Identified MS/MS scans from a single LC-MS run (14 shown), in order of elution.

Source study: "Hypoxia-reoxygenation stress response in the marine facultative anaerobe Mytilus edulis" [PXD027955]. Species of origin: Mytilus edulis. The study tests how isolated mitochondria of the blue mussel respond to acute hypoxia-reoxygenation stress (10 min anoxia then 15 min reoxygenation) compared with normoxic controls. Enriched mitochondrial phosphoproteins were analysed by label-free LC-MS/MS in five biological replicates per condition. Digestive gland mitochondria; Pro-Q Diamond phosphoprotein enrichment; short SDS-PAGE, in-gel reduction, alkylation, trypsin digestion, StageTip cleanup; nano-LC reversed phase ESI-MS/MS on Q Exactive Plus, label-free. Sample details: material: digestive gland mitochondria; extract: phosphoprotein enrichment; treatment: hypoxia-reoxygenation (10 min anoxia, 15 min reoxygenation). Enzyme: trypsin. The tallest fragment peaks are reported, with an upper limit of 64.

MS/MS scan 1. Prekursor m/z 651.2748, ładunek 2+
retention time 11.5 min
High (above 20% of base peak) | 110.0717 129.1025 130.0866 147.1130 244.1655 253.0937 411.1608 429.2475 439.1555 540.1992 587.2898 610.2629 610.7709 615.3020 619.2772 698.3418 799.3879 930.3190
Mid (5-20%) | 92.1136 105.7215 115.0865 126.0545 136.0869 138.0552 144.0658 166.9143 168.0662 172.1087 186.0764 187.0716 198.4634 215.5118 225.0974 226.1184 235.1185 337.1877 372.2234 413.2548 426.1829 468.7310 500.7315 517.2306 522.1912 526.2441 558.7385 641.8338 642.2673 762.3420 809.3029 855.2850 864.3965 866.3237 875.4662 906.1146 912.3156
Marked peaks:
ion	m/z
y(1)+	147.1130
y(3)+	372.2234
y(4)+	429.2475
y(6)+	615.3020
y(7)+	762.3420
y(9)++	500.7315
b(2)+	187.0716
b(4)+	439.1555
b(5)+	540.1992
b(9)+	930.3190
y(1)-H2O+	129.1025
y(1)-NH3+	130.0866
y(7)-CH4SO+	698.3418
y(8)-CH4SO+	799.3879
y(9)-CH4SO++	468.7310
b(5)-H2O+	522.1912
b(8)-CH4SO+	809.3029
b(8)-H2O+	855.2850
b(9)-CH4SO+	866.3237
b(9)-H2O+	912.3156
a(4)+	411.1608
precursor-CH4SO++	619.2772
precursor-H2O++	642.2673
H immonium	110.0717
Sequence: ADDHTM[+15.9949]GEGPQK
Match confidence: 99%
Other candidates: none in contention
Protein: STXBP1 (MEDL_53419, A0A8S3U5K4) | Taxon: Mytilus edulis

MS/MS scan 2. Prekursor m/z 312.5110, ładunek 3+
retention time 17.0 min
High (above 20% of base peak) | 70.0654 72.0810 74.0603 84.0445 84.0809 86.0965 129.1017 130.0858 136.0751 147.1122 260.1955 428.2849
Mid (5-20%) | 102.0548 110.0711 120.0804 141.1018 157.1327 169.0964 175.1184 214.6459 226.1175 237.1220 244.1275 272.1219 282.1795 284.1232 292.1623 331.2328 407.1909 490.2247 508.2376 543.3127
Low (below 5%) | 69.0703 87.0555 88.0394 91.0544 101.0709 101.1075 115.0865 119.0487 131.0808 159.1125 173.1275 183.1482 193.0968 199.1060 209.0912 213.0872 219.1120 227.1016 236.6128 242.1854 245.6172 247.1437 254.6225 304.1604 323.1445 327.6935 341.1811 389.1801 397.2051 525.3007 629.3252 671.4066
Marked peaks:
ion	m/z
y(1)+	147.1122
y(1)++	74.0603
y(2)+	260.1955
y(3)+	331.2328
y(4)+	428.2849
y(4)++	214.6459
y(5)+	543.3127
y(6)+	671.4066
b(4)+	508.2376
b(4)++	254.6225
y(1)-H2O+	129.1017
y(1)-NH3+	130.0858
y(2)-H2O+	242.1854
y(5)-H2O+	525.3007
y(6)-NH3++	327.6935
b(4)-H2O+	490.2247
b(4)-H2O++	245.6172
a(2)+	237.1220
internal PA-CO	141.1018
internal PA	169.0964
internal DP	213.0872
internal KD	244.1275
internal PAL	282.1795
internal DPA	284.1232
internal YK	292.1623
internal KDP	341.1811
internal DPAL	397.2051
internal YKD	407.1909
P immonium	70.0654
K-NH3 immonium	84.0809
L/I immonium	86.0965
D immonium	88.0394
K immonium	101.1075
Y immonium	136.0751
Sequence: TYKDPALK
Match confidence: 99%
Other candidates: none in contention
Protein: Synembryn-A (MEDL_45768, A0A8S3TNJ0) | Taxon: Mytilus edulis

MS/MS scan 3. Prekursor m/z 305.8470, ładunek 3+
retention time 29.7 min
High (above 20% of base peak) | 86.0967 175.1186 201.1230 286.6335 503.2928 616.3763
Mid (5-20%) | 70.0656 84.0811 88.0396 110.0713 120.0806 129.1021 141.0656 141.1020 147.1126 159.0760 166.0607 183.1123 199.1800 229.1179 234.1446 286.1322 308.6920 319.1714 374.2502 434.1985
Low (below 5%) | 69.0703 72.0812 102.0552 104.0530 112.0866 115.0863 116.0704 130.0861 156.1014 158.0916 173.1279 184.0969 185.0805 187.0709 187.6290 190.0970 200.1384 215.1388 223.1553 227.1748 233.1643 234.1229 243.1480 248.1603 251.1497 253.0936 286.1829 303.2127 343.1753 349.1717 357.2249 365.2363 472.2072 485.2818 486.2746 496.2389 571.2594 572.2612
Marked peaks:
ion	m/z
y(1)+	175.1186
y(2)+	303.2127
y(3)+	374.2502
y(3)++	187.6290
y(4)+	503.2928
y(5)+	616.3763
y(5)++	308.6920
y(6)++	365.2363
b(2)+	187.0709
y(1)-NH3+	158.0916
y(3)-NH3+	357.2249
y(4)-H2O+	485.2818
y(4)-H2O++	243.1480
a(2)+	159.0760
internal LL-CO	199.1800
internal AK	200.1384
internal DL-CO	201.1230
internal LL	227.1748
internal DL	229.1179
K-NH3 immonium	84.0811
L/I immonium	86.0967
D immonium	88.0396
E immonium	102.0552
R-NH3 immonium	112.0866
Sequence: ADLLEAKR
Match confidence: 99%
Other candidates: none in contention
Protein: Delta-1-pyrroline-5-carboxylate synthase (MEDL_37784, A0A8S3T1Z1) | Taxon: Mytilus edulis

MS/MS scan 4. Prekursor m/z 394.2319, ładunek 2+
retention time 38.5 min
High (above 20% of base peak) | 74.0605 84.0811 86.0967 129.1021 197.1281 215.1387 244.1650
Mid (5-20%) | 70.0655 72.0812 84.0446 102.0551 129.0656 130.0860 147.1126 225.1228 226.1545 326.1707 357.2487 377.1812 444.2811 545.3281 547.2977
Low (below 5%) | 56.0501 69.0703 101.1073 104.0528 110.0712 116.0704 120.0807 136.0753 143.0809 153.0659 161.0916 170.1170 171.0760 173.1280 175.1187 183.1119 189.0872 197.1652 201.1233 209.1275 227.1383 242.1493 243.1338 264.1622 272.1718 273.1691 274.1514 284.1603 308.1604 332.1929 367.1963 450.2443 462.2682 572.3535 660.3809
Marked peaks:
ion	m/z
y(1)+	147.1126
y(2)+	244.1650
y(3)+	357.2487
y(4)+	444.2811
y(5)+	545.3281
y(5)++	273.1691
b(2)+	243.1338
y(1)-H2O+	129.1021
y(1)-NH3+	130.0860
y(2)-H2O+	226.1545
y(2)-NH3+	227.1383
y(5)-H2O++	264.1622
b(2)-H2O+	225.1228
b(3)-H2O+	326.1707
a(1)+	102.0551
a(2)+	215.1387
internal TS-CO	161.0916
internal TS-H2O	171.0760
internal SI-CO	173.1280
internal SI-H2O	183.1119
internal TS	189.0872
internal SI	201.1233
P immonium	70.0655
T immonium	74.0605
E-H2O immonium	84.0446
K-NH3 immonium	84.0811
L/I immonium	86.0967
K immonium	101.1073
Sequence: EITSIPK
Match confidence: 99%
Other candidates: none in contention
Protein: TraB domain-containing protein (MEDL_27325, A0A8S3RWN0) | Taxon: Mytilus edulis

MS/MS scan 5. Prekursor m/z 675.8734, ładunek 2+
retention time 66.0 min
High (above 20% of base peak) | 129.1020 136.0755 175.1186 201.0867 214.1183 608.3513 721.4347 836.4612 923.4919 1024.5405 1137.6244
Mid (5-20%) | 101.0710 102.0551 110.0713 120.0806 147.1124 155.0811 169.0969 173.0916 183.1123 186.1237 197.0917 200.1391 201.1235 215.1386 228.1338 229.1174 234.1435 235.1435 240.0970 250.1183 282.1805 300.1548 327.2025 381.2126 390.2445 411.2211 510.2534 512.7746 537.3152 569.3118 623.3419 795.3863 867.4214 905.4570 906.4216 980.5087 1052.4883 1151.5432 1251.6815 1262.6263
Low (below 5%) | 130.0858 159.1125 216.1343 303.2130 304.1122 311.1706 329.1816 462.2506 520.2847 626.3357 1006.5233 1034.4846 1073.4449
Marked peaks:
ion	m/z
y(1)+	175.1186
y(2)+	303.2130
y(3)+	390.2445
y(4)+	537.3152
y(5)+	608.3513
y(6)+	721.4347
y(7)+	836.4612
y(8)+	923.4919
y(8)++	462.2506
y(9)+	1024.5405
y(9)++	512.7746
y(10)+	1137.6244
y(10)++	569.3118
y(11)++	626.3357
b(2)+	214.1183
b(3)+	327.2025
y(4)-NH3+	520.2847
y(9)-H2O+	1006.5233
b(2)-NH3+	197.0917
b(4)-NH3+	411.2211
a(2)+	186.1237
internal NL-CO	200.1391
internal DI-CO	201.1235
internal LT	215.1386
internal SK	216.1343
internal NL	228.1338
internal DI	229.1174
internal DIA	300.1548
internal TSD	304.1122
internal NLT-H2O	311.1706
internal NLT	329.1816
F immonium	120.0806
Sequence: VNLTSDIAFSKR
Match confidence: 99%
Other candidates: none in contention
Protein: Large ribosomal subunit protein eL22 (MEDL_2875, A0A8S3PTP6) | Taxon: Mytilus edulis

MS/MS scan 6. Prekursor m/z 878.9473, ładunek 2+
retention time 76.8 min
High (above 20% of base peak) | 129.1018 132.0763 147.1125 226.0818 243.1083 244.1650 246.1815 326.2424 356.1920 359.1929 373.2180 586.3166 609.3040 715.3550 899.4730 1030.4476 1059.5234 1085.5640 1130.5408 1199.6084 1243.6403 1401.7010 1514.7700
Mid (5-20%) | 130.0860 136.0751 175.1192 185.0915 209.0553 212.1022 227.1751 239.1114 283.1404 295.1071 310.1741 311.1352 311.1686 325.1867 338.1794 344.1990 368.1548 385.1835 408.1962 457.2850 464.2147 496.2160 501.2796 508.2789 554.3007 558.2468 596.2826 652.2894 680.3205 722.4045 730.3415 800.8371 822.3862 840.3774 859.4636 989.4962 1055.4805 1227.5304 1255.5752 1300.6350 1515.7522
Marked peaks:
ion	m/z
y(1)+	147.1125
y(2)+	246.1815
y(4)+	508.2789
y(6)+	722.4045
y(7)+	859.4636
y(9)+	1085.5640
y(10)+	1199.6084
y(11)+	1300.6350
y(12)+	1401.7010
y(13)+	1514.7700
b(2)+	243.1083
b(3)+	356.1920
y(1)-H2O+	129.1018
y(1)-NH3+	130.0860
b(2)-NH3+	226.0818
b(3)-H2O+	338.1794
internal EHT	368.1548
Sequence: NQLTTNPEHTIFDVK
Match confidence: 99%
Other candidates: none in contention

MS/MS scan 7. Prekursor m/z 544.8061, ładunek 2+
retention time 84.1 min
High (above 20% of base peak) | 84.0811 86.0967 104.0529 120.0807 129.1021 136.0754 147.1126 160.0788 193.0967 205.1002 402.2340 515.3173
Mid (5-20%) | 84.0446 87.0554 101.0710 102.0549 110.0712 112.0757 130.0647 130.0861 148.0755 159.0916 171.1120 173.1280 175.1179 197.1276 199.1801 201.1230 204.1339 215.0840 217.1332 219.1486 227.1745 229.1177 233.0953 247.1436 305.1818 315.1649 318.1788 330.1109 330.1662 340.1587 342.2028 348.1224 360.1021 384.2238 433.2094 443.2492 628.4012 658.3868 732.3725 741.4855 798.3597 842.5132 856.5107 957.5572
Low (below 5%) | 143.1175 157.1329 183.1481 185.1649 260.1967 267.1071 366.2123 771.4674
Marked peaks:
ion	m/z
y(1)+	147.1126
y(2)+	204.1339
y(3)+	305.1818
y(4)+	402.2340
y(5)+	515.3173
y(6)+	628.4012
y(7)+	741.4855
y(8)+	856.5107
y(9)+	957.5572
b(2)+	233.0953
b(3)+	348.1224
y(1)-H2O+	129.1021
y(1)-NH3+	130.0861
y(4)-H2O+	384.2238
b(2)-H2O+	215.0840
b(3)-H2O+	330.1109
a(2)+	205.1002
internal LL-CO	199.1801
internal DL-CO	201.1230
internal LL	227.1745
internal DL	229.1177
internal TDL	330.1662
internal DLL	342.2028
internal TDLL	443.2492
K-NH3 immonium	84.0811
L/I immonium	86.0967
M immonium	104.0529
Sequence: MTDLLLPTGK
Match confidence: 99%
Other candidates: none in contention
Protein: CLDN (MEDL_44223, A0A8S3TRM6) | Taxon: Mytilus edulis

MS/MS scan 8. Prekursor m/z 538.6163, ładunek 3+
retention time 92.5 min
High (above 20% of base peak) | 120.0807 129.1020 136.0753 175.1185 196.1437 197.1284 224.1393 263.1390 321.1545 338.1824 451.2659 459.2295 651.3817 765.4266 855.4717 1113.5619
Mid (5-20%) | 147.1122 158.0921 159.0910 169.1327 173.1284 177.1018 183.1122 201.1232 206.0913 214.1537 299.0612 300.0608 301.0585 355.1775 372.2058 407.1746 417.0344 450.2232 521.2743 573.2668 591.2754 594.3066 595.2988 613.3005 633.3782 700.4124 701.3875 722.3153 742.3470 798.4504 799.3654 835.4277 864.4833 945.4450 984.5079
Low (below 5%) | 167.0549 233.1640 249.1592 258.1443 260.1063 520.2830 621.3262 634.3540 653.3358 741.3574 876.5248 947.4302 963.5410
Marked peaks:
ion	m/z
y(1)+	175.1185
y(2)+	338.1824
y(3)+	451.2659
y(5)+	651.3817
y(6)+	798.4504
y(7)+	855.4717
y(8)+	984.5079
y(9)+	1113.5619
y(10)++	621.3262
y(1)-NH3+	158.0921
y(2)-NH3+	321.1545
y(4)-H2O+	520.2830
y(4)-NH3+	521.2743
y(5)-NH3+	634.3540
b(2)-H2O+	224.1393
b(3)-H2O+	355.1775
b(5)-NH3+	613.3005
b(6)-H2O+	741.3574
b(6)-NH3+	742.3470
b(7)-NH3+	799.3654
b(8)-H2O+	945.4450
a(2)+	214.1537
internal LS-CO	173.1284
internal LS-H2O	183.1122
internal LS	201.1232
internal KE	258.1443
F immonium	120.0807
Y immonium	136.0753
Sequence: QLMKEEGFLSLYR
Match confidence: 99%
Other candidates: none in contention
Protein: SLC25A20_29 (MEDL_25541, A0A8S3RPJ2) | Taxon: Mytilus edulis

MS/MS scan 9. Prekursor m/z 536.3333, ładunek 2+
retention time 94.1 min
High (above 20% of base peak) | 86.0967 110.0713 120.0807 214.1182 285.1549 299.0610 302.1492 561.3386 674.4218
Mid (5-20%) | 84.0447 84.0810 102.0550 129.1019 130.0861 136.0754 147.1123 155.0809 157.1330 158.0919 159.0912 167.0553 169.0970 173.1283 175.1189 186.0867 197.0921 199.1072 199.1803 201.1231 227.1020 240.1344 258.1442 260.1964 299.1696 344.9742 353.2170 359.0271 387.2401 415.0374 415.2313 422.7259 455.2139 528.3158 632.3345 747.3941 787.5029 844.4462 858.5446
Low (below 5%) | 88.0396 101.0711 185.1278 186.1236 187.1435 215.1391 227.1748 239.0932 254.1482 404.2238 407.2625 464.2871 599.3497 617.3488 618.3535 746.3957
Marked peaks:
ion	m/z
y(1)+	147.1123
y(2)+	260.1964
y(3)+	407.2625
y(4)+	464.2871
y(5)+	561.3386
y(6)+	674.4218
y(7)+	787.5029
y(8)+	858.5446
b(2)+	214.1182
b(3)+	285.1549
y(1)-H2O+	129.1019
y(1)-NH3+	130.0861
b(2)-NH3+	197.0921
a(2)+	186.1236
internal PG	155.0809
internal AI-CO	157.1330
internal NA-CO	158.0919
internal AI	185.1278
internal NA	186.0867
internal IL-CO	199.1803
internal IL	227.1748
internal NAI	299.1696
internal PGF	302.1492
internal LPGF	415.2313
K-NH3 immonium	84.0810
L/I immonium	86.0967
F immonium	120.0807
Sequence: VNAILPGFIK
Match confidence: 99%
Other candidates: none in contention
Protein: HSD17B8 (MEDL_48375, A0A8S3TX51) | Taxon: Mytilus edulis

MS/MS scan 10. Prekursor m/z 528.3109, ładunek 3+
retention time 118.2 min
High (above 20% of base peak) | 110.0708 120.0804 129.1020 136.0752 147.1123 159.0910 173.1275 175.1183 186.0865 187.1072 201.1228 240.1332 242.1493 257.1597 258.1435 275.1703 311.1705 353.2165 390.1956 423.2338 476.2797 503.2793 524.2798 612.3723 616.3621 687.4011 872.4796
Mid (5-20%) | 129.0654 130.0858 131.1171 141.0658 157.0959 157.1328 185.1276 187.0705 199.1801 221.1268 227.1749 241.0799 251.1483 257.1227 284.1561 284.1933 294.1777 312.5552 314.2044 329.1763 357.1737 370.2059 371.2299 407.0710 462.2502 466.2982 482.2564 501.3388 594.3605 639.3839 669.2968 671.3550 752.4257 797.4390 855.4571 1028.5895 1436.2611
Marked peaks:
ion	m/z
y(1)+	147.1123
y(2)+	275.1703
y(3)+	390.1956
y(4)+	503.2793
y(5)+	616.3621
y(6)+	687.4011
y(8)+	872.4796
b(2)+	242.1493
b(3)+	329.1763
b(6)+	612.3723
y(1)-H2O+	129.1020
y(1)-NH3+	130.0858
y(2)-H2O+	257.1597
y(2)-NH3+	258.1435
y(7)-H2O+	797.4390
y(8)-NH3+	855.4571
b(3)-H2O+	311.1705
b(6)-H2O+	594.3605
internal GV	157.0959
internal AL-CO	157.1328
internal SL-CO	173.1275
internal AL	185.1276
internal GQ	186.0865
internal LL-CO	199.1801
internal SL	201.1228
internal LL	227.1749
internal GQA	257.1227
internal LLG	284.1933
internal SLL	314.2044
internal IDQ	357.1737
internal GQAL	370.2059
internal SLLG	371.2299
Sequence: LQSLLGVGQALIDQK
Match confidence: 99%
Other candidates: none in contention
Protein: SPTA (MEDL_68691, A0A8S3VPY6) | Taxon: Mytilus edulis

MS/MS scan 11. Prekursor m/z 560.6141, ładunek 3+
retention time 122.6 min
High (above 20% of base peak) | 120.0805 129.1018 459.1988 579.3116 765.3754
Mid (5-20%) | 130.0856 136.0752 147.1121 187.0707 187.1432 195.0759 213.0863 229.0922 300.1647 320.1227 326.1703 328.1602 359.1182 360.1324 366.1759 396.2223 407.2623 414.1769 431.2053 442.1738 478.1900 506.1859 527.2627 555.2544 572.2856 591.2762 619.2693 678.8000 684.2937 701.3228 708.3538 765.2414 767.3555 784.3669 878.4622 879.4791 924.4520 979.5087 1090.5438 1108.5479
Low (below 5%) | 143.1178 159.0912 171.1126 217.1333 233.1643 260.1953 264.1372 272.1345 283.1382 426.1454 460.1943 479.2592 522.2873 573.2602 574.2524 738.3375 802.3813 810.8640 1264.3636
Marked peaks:
ion	m/z
y(1)+	147.1121
y(2)+	260.1953
y(3)+	407.2623
y(4)+	522.2873
y(5)+	579.3116
y(6)+	708.3538
y(7)+	765.3754
y(8)+	878.4622
y(9)+	979.5087
y(10)+	1108.5479
b(4)+	360.1324
b(5)+	459.1988
b(6)+	572.2856
b(7)+	701.3228
b(8)+	802.3813
y(1)-H2O+	129.1018
y(1)-NH3+	130.0856
y(10)-H2O+	1090.5438
b(5)-NH3+	442.1738
b(6)-NH3+	555.2544
b(7)-NH3+	684.2937
b(8)-H2O+	784.3669
a(5)+	431.2053
internal LG-CO	143.1178
internal LG	171.1126
internal GE	187.0707
internal GGN	229.0922
internal GDF	320.1227
internal GGNV	328.1602
internal GEGD	359.1182
F immonium	120.0805
Sequence: MGGNVLETLGEGDFIK
Match confidence: 99%
Other candidates: none in contention
Protein: phosphoenolpyruvate carboxykinase (GTP) (MEDL_62346, A0A8S3VAP4) | Taxon: Mytilus edulis

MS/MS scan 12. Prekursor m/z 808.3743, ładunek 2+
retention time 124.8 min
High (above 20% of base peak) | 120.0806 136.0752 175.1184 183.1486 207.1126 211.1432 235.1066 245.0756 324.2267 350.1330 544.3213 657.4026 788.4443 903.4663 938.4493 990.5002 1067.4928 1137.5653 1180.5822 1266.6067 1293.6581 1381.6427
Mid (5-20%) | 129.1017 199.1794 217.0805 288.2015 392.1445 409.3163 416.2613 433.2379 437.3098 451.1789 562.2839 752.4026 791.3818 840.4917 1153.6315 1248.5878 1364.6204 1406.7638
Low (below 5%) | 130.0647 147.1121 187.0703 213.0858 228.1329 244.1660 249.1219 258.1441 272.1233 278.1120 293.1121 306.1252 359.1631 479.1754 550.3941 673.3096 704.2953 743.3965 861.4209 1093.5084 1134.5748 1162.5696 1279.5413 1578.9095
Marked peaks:
ion	m/z
y(1)+	175.1184
y(2)+	288.2015
y(3)+	416.2613
y(4)+	544.3213
y(5)+	657.4026
y(6)+	788.4443
y(7)+	903.4663
y(8)+	990.5002
y(9)+	1137.5653
y(10)+	1266.6067
y(11)+	1381.6427
b(2)+	235.1066
b(3)+	350.1330
b(4)+	479.1754
y(10)-H2O+	1248.5878
y(11)-NH3+	1364.6204
a(2)+	207.1126
a(4)+	451.1789
internal AD	187.0703
internal DE-CO	217.0805
internal DE	245.0756
internal DEF	392.1445
F immonium	120.0806
Y immonium	136.0752
Sequence: YADEFSDMIQQLR
Match confidence: 99%
Other candidates: none in contention
Protein: BAK (MEDL_66489, A0A8S3VCB8) | Taxon: Mytilus edulis
Further peaks fit a co-eluting peptide: LPLIIEFTQESAQK, charge 2, m/z 808.95; its peaks: y(1)+ 147.1121, b(2)+ 211.1432, b(3)+ 324.2267, y(4)+ 433.2379, b(4)+ 437.3098, b(5)+ 550.3941, y(5)+ 562.2839, y(7)+ 791.3818, y(8)+ 938.4493, y(9)+ 1067.4928, y(10)+ 1180.5822, y(11)+ 1293.6581

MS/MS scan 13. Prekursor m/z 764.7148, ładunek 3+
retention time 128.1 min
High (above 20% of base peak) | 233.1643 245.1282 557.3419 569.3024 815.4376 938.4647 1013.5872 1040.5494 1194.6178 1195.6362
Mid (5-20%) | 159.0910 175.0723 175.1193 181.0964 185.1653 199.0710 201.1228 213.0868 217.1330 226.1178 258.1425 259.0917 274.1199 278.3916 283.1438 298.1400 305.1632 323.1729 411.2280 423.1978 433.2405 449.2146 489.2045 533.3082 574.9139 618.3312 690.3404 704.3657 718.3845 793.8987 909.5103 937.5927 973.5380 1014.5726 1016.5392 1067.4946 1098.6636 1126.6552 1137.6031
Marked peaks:
ion	m/z
y(1)+	175.1193
y(5)+	533.3082
y(7)+	718.3845
y(8)+	815.4376
y(10)+	1040.5494
y(11)+	1137.6031
y(11)++	569.3024
y(12)+	1194.6178
b(2)+	259.0917
internal GSI	258.1425
internal PPQ	323.1729
Sequence: EEFTSIPFFGPPQPGQTGSIR
Match confidence: 90%
Other candidates: none in contention
Protein: GPR158/179 extracellular domain-containing protein (MEDL_33437, A0A8S3SHR1) | Taxon: Mytilus edulis

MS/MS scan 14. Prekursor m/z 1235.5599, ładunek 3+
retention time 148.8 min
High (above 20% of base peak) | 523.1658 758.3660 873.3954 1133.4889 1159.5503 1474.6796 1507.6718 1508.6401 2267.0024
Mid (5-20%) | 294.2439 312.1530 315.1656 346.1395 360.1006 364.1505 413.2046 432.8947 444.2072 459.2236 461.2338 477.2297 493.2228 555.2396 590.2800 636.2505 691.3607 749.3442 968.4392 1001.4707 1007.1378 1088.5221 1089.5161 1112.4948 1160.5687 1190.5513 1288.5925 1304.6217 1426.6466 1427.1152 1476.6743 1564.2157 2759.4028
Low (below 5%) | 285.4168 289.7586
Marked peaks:
ion	m/z
y(4)+	461.2338
y(5)+	590.2800
y(7)+	758.3660
y(8)+	873.3954
y(9)+	1001.4707
y(10)+	1088.5221
y(11)+	1159.5503
y(12)+	1288.5925
y(13)+	1474.6796
y(20)++	1133.4889
y(26)++	1507.6718
y(27)++	1564.2157
b(4)+	477.2297
b(6)+	691.3607
y(3)-H2O+	315.1656
y(4)-NH3+	444.2072
b(4)-H2O+	459.2236
internal FDT-H2O	346.1395
internal DED	360.1006
internal FDT	364.1505
internal YDED	523.1658
internal PAEQE	555.2396
Sequence: TLFDTLYDEDIISEDAFNQWEASKDPAEQEGK
Match confidence: 90%
Other candidates: none in contention
Protein: EIF4G (MEDL_40144, A0A8S3T185) | Taxon: Mytilus edulis